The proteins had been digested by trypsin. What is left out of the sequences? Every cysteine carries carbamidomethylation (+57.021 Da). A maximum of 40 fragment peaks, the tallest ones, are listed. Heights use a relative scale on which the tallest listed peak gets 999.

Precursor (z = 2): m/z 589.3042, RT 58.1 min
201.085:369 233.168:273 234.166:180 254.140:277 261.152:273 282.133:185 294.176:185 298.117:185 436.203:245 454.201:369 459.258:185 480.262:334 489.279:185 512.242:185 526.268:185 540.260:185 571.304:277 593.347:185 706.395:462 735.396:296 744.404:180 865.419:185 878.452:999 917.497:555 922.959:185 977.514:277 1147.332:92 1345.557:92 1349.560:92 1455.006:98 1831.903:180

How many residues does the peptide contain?
It contains 11 residues.

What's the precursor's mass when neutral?
In daltons, 1176.594, from (m/z − 1.00728) × 2.

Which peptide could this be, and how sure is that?
EAVGDLLDAFK (prob. 0.99)

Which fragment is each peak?
201.09 (b2); 282.13 (b3-H2O); 294.18 (y2); 454.20 (b5-H2O); 480.26 (y4); 489.28 (y9++); 593.35 (y5); 706.40 (y6); 878.45 (y8); 977.51 (y9)